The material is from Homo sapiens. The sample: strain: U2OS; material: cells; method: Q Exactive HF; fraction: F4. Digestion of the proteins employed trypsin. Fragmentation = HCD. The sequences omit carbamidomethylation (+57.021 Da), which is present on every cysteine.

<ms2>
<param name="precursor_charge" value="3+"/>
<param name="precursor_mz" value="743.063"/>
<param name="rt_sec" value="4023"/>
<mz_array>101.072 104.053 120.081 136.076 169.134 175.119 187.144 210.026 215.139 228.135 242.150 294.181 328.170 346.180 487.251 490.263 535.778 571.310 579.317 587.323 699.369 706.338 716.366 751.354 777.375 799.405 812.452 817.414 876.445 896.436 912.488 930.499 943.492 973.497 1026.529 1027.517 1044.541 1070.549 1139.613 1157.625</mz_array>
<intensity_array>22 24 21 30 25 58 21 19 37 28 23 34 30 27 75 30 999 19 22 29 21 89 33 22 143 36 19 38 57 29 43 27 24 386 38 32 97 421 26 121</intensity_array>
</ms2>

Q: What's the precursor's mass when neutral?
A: From (m/z − 1.00728) × 3 we get 2226.167 Da.

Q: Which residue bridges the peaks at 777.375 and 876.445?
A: A gap of 99.070 fits valine (V), residue mass 99.068.

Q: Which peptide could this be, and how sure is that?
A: {"LTMLQETLNLPPVASETVDR": 0.99}

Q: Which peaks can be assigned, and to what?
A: immonium Q = 101.072, immonium M = 104.053, y1 = 175.119, a2 = 187.144, b2 = 215.139, internal LN = 228.135, internal LQ = 242.150, internal PPV = 294.181, b3-H2O = 328.170, b3 = 346.180, y9^2 = 487.251, y4 = 490.263, y10^2 = 535.778, b5 = 587.323, y6 = 706.338, b6 = 716.366, y7 = 777.375, b7-H2O = 799.405, b7 = 817.414, y8 = 876.445, b8-H2O = 912.488, b8 = 930.499, y9 = 973.497, b9-H2O = 1026.529, b9-NH3 = 1027.517, b9 = 1044.541, y10 = 1070.549, b10-H2O = 1139.613, b10 = 1157.625

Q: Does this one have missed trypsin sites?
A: Count: 0.

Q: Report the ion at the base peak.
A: That's y10^2 at m/z 535.778, in other words the last 10 residues (PPVASETVDR), charge 2+.